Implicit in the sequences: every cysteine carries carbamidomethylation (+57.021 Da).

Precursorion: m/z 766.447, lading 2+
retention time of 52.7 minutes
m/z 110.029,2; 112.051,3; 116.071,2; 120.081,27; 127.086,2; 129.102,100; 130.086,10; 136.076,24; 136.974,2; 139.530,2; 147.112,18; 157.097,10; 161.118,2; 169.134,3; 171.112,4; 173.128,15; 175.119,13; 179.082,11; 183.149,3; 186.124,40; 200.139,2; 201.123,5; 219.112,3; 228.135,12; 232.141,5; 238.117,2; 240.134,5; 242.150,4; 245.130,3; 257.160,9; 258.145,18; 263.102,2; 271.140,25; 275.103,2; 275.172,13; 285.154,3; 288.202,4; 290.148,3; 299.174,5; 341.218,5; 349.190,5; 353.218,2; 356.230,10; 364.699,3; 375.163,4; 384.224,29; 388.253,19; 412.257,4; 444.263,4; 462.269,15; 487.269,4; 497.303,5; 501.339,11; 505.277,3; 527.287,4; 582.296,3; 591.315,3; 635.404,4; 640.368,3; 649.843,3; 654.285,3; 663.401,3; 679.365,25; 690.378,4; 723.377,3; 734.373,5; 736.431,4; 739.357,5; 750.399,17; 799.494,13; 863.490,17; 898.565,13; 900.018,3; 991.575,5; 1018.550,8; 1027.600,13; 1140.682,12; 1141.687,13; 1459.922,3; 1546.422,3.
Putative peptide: [+43.0058]-YGKLEVANLLLQK
Assignment confidence: 99%
Mods: carbamylation on the N-terminus
Intensity explained: 45%
Order not fixed by the main ion series: G2-K3, A7-L9
Matched peaks: {"y1-H2O": 129.102, "imm Y": 136.076, "y3": 388.253, "y2-NH3": 258.145, "y1": 147.112, "y9": 1027.600, "y2": 275.172, "y10 isotope": 1141.687, "y7": 799.494, "y8": 898.565, "y10": 1140.682, "a1": 179.082, "y4": 501.339, "y1-NH3": 130.086, "y6-NH3++": 356.230, "y2-H2O": 257.160, "int(NLL)": 341.218, "b3-NH3": 375.163, "b4-H2O": 487.269, "int(VAN)": 285.154, "y12++": 663.401, "b4": 505.277}

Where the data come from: The material is from Homo sapiens. Recorded for this sample: material: lung tissue; clinical group: lung squamous cell carcinoma tumor; method: label-free LC-MS/MS, Q Exactive, basic reversed-phase fractionation; fraction: bRPLC fraction 04. Enzyme used for proteolysis: trypsin. Frag. method: HCD.